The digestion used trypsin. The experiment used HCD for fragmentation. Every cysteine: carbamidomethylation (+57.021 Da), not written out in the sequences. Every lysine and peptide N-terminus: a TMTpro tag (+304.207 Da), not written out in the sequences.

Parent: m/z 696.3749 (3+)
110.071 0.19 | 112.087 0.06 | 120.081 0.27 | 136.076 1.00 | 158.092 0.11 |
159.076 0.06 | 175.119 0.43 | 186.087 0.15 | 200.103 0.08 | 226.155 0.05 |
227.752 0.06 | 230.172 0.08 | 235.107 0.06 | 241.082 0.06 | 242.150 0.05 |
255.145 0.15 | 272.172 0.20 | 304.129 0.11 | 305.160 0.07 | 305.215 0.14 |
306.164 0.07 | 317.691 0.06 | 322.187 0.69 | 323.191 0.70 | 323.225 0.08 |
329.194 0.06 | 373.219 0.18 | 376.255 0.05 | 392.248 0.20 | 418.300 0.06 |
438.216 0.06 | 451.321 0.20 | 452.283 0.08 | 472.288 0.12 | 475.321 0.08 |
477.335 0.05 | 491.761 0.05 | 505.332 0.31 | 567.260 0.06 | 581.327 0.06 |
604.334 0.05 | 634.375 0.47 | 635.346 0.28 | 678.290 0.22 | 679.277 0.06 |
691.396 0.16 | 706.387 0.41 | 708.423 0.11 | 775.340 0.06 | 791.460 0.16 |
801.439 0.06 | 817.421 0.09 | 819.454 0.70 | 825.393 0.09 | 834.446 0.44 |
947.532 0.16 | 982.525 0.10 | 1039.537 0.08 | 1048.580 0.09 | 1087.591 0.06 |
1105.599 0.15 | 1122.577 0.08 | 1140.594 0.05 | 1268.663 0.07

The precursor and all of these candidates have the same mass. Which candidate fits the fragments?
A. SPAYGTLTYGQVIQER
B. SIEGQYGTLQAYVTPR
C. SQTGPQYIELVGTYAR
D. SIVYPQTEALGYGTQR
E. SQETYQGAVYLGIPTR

SIEGQYGTLQAYVTPR (B).

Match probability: 99%
Explained peaks: imm R-NH3 112.087 | imm Y 136.076 | y1-NH3+ 158.092 | GT internal 159.076 | y1+ 175.119 | GQ internal 186.087 | QA internal 200.103 | AY internal 235.107 | LQ internal 242.150 | y2-NH3+ 255.145 | y2+ 272.172 | cleaved tag 305.215 | y3+ 373.219 | b1+ 392.248 | y4+ 472.288 | a2+ 477.335 | b2+ 505.332 | b3+ 634.375 | y5+ 635.346 | b4+ 691.396 | y6+ 706.387 | a5+ 791.460 | b5-H2O+ 801.439 | y7-NH3+ 817.421 | b5+ 819.454 | y7+ 834.446 | y8+ 947.532 | b6+ 982.525 | b7+ 1039.537 | y9+ 1048.580 | y10-H2O+ 1087.591 | y10+ 1105.599 | b8-H2O+ 1122.577 | b8+ 1140.594 | y11+ 1268.663